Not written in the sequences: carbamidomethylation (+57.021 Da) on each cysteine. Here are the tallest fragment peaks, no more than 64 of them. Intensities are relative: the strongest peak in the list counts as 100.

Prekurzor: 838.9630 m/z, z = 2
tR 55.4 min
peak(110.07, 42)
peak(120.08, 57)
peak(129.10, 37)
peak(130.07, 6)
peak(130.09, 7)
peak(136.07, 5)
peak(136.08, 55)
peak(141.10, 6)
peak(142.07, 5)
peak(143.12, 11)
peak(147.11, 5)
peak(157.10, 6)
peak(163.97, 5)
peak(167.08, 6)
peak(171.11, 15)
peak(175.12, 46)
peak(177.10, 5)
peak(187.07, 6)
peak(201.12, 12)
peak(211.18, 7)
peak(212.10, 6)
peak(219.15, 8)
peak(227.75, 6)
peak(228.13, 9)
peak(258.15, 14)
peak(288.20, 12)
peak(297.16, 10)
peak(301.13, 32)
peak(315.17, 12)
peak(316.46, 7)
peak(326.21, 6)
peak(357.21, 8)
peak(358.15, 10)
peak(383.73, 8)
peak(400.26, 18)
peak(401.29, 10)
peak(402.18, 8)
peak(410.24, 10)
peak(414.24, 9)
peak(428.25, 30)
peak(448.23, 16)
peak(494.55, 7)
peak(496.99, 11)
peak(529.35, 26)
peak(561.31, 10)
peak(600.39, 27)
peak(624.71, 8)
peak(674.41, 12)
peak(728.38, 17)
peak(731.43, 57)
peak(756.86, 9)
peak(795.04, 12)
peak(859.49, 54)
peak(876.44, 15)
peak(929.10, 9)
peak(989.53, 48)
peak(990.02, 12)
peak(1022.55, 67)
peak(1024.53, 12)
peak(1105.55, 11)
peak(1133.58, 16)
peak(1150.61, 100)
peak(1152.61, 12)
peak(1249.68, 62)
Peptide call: GLSGLVQYQMAQLLR (very high)
PTMs: none; Formula: C74H125N21O21S; Calculated mass: 1675.9080 Da; Bonds covered: 13 of 14; Source protein: 1-aminocyclopropane-1-carboxylate synthase-like protein 1 (ACCS, Q96QU6); Protein positions: 354-368; Organism: Homo sapiens; Residues the ladder does not order: G1-L2
Fragment assignments: 175.12 is y1+, 288.20 is y2+, 401.29 is y3+, 529.35 is y4+, 600.39 is y5+, 731.43 is y6+, 859.49 is y7+, 1022.55 is y8+, 1150.61 is y9+, 1249.68 is y10+, 171.11 is b2+, 258.15 is b3+, 315.17 is b4+, 428.25 is b5+, 1133.58 is y9-NH3+, 297.16 is b4-H2O+, 410.24 is b5-H2O+, 143.12 is a2+, 400.26 is a5+, 201.12 is int(LS), 228.13 is int(VQ), 357.21 is int(SGLV), 136.08 is imm Y

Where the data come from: The sample under study is from Homo sapiens. Method used for fragmentation: HCD.